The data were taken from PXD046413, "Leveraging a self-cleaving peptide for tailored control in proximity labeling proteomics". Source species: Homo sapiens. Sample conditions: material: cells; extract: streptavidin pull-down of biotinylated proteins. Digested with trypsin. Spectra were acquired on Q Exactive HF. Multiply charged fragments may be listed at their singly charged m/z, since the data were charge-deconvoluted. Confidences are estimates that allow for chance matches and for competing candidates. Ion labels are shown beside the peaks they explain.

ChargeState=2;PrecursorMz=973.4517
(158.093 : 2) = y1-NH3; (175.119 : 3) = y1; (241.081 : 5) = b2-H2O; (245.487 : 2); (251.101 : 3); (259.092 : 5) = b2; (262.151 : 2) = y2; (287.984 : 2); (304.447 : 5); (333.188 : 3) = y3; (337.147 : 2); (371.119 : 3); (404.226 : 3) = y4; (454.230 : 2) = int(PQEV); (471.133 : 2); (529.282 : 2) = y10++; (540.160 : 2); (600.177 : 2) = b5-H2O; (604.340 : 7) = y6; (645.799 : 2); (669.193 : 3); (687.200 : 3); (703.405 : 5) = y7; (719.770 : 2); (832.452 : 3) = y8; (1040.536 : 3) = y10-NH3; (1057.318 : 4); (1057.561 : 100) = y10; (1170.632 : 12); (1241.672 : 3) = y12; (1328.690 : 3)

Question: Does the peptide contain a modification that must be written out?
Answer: No.

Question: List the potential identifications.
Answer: EEEDDSALPQEVSIAASR (0.99)